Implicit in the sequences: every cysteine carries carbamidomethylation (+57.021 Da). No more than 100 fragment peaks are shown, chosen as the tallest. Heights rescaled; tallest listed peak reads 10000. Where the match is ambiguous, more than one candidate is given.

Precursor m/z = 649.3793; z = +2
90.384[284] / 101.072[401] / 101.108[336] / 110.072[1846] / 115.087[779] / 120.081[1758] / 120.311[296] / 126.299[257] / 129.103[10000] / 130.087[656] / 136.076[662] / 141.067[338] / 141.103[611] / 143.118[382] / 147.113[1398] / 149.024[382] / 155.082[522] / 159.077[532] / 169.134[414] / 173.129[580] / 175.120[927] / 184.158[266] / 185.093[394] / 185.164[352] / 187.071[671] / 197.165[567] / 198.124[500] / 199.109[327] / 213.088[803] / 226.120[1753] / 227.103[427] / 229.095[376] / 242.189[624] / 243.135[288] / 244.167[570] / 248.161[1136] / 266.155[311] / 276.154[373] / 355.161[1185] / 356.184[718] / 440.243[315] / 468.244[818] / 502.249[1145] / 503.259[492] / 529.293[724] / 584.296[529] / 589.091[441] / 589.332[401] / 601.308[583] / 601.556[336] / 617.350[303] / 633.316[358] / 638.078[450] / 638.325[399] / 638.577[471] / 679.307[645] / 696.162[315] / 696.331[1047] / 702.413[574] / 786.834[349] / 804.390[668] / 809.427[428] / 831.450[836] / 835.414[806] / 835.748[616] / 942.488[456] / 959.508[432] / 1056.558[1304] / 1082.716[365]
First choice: KIPQELNNITK
Match probability: 99%
Molecular formula: C57H100N16O18; Mass error: +3.0 ppm; Share of listed intensity explained: 36%; Source protein: RNA-binding protein 27 (RBM27, Q9P2N5); Location: 606-616; Species: Homo sapiens
Identified fragments:
- y1-H2O+, 129.103
- y1+, 147.113
- y9+, 1056.558
- y2+, 248.161
- y7+, 831.450
- y1-NH3+, 130.087
- b2+, 242.189
- y6+, 702.413
- y8-NH3+, 942.488
- y8+, 959.508
- immonium Q, 101.072
- y5+, 589.332
- a1+, 101.108

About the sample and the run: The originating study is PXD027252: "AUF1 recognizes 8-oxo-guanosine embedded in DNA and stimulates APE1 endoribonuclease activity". The biological material was derived from Homo sapiens. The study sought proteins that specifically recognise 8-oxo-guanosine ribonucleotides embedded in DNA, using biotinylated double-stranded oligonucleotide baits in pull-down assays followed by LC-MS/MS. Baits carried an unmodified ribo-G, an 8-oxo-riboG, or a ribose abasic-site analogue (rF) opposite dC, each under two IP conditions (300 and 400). Enzyme: trypsin. The instrument in this experiment was Q Exactive; ions were fragmented by HCD.